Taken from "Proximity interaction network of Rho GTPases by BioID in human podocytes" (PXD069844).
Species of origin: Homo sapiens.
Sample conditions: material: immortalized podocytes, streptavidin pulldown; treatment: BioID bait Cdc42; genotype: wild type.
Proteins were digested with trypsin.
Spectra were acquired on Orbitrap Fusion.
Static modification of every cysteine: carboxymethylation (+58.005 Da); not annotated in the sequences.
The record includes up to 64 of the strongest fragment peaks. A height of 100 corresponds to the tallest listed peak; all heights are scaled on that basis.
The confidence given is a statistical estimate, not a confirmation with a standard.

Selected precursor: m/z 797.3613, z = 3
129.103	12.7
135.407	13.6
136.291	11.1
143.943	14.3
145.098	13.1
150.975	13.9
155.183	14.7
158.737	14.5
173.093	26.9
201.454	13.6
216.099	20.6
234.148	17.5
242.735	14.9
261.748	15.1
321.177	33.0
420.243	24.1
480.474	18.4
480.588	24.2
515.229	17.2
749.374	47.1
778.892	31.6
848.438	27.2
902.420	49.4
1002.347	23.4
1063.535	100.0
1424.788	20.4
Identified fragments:
234.148	y2
321.177	y3
420.243	y4
749.374	y7
848.438	y8
1063.535	y10
173.093	b2
129.103	y1-H2O
145.098	a2
216.099	int(SQ)
Match: TAQETSTM(+15.99)TM(+15.99)NVSQVDDVVSSK [0.90]
PTMs: oxidation on M8 and oxidation on M10
Cleavages seen: 7 of 21
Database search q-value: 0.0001
Protein: Protein ELYS (AHCTF1, Q8WYP5)
Position in protein: 1717-1738
Organism: Homo sapiens
Order not shown by the fragments: T1-A2, Q3-V12, S13-Q14, D16-V18, S21-K22